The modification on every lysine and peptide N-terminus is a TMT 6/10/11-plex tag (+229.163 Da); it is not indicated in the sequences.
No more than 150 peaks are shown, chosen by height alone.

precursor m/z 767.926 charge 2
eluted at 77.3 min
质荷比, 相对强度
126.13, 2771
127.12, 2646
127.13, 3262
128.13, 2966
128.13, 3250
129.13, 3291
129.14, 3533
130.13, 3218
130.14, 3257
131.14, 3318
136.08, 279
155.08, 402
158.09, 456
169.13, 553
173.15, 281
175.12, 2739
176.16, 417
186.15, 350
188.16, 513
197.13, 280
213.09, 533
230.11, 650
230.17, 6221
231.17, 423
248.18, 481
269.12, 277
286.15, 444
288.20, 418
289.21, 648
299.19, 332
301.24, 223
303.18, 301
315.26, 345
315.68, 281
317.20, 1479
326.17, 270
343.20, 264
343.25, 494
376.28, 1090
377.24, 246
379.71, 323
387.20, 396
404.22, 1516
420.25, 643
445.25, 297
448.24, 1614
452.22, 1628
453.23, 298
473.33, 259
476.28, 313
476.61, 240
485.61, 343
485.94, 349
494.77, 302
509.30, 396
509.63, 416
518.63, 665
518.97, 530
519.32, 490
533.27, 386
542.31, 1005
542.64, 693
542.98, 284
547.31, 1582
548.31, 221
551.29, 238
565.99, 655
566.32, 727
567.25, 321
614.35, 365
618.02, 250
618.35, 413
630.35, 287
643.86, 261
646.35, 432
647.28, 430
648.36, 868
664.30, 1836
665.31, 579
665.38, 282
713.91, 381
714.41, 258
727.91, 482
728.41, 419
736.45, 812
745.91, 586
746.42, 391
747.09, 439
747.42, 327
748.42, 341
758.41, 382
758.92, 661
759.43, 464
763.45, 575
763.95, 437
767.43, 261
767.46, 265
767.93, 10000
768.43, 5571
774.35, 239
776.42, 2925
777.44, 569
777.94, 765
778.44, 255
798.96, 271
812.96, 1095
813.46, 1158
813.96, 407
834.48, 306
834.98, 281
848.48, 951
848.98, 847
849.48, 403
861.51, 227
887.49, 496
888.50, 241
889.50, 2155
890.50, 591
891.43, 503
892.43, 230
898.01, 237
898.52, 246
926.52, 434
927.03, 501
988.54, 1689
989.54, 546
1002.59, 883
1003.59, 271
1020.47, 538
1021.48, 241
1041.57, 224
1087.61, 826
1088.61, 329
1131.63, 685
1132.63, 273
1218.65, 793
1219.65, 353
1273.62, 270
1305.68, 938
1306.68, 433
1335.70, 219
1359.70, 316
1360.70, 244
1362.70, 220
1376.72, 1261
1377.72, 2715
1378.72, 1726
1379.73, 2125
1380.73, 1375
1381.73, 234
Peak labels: 126.13 tag reporter, 127.12 tag reporter, 127.13 tag reporter, 128.13 tag reporter, 128.13 tag reporter, 129.13 tag reporter, 129.14 tag reporter, 130.13 tag reporter, 130.14 tag reporter, 131.14 tag reporter, 158.09 y1-NH3, 175.12 y1, 230.17 intact tag, 231.17 intact tag+i, 286.15 y2-NH3, 289.21 a1, 303.18 y2, 317.20 b1, 343.20 int(TQL), 387.20 y3-NH3, 404.22 y3, 420.25 a2, 448.24 b2, 494.77 y8^2, 519.32 a3, 533.27 y4, 547.31 b3, 548.31 b3+i, 630.35 b4-H2O, 646.35 y5, 648.36 b4, 748.42 a5, 758.41 b5-H2O, 758.92 precursor-H2O^2, 767.93 precursor^2, 768.43 precursor^2+i, 776.42 b5, 861.51 a6, 887.49 y7, 888.50 y7+i, 889.50 b6, 890.50 b6+i, 988.54 y8, 989.54 y8+i, 1002.59 b7, 1003.59 b7+i, 1087.61 y9, 1088.61 y9+i, 1131.63 b8, 1132.63 b8+i, 1218.65 y10, 1219.65 y10+i
Peptide: SMVTQLLETQR
Conf.: near certain, 99%
PTMs: only the fixed ones; Cleavages seen: 10 of 10; Organism: Drosophila melanogaster; Measured neutral mass: 1533.837 Da; Order not shown by the fragments: none

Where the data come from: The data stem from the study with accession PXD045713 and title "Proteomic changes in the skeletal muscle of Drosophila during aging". This sample is of Drosophila melanogaster origin. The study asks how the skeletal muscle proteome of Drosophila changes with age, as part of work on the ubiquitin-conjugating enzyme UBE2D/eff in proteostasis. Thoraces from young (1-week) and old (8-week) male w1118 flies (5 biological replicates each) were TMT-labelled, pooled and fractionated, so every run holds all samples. Experimental condition: run type: fraction series; strain: w1118; material: thorax (skeletal muscle), male; mixed conditions: age 1 week and 8 weeks; fraction: 6. Peptides were produced with trypsin as the protease. Peptides were fragmented with HCD and the spectra were recorded on Orbitrap Fusion.